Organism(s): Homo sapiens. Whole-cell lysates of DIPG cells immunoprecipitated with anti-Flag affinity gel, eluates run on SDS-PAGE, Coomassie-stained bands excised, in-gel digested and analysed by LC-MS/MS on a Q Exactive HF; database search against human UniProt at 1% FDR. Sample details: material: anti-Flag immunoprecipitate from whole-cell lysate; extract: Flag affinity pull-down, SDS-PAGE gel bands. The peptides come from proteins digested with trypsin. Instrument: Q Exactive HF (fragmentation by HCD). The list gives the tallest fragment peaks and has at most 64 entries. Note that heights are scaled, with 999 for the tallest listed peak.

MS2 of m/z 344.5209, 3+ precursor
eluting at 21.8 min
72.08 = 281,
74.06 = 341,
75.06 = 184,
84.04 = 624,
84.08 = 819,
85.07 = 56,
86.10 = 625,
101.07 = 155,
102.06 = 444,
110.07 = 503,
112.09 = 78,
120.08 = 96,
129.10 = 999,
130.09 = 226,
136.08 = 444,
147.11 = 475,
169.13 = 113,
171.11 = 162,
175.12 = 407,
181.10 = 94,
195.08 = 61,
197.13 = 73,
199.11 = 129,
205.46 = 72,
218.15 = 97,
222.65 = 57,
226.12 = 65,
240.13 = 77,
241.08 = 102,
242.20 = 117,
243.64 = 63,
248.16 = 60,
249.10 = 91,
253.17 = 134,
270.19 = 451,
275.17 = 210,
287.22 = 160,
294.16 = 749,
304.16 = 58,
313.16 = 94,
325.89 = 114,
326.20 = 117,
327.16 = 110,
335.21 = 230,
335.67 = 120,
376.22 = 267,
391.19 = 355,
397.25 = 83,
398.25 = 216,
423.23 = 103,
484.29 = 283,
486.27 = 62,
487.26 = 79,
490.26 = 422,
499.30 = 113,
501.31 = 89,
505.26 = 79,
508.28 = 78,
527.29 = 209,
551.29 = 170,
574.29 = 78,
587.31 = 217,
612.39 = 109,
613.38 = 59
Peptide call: RLQEETGAK [0.99]
Molecular formula: C42H74N14O16; Calculated monoisotopic mass: 1030.5407 Da; Precursor error: +0.1 ppm; Bonds covered: 7 of 8
Annotation:
- 74.06: y1++
- 84.04: immonium E-H2O
- 84.08: immonium K-NH3
- 86.10: immonium L/I
- 101.07: immonium Q
- 102.06: immonium E
- 112.09: immonium R-NH3
- 129.10: y1-H2O
- 130.09: y1-NH3
- 147.11: y1
- 218.15: y2
- 242.20: a2
- 253.17: b2-NH3
- 270.19: b2
- 275.17: y3
- 376.22: y4
- 398.25: b3
- 487.26: y5-H2O
- 499.30: a4
- 505.26: y5
- 527.29: b4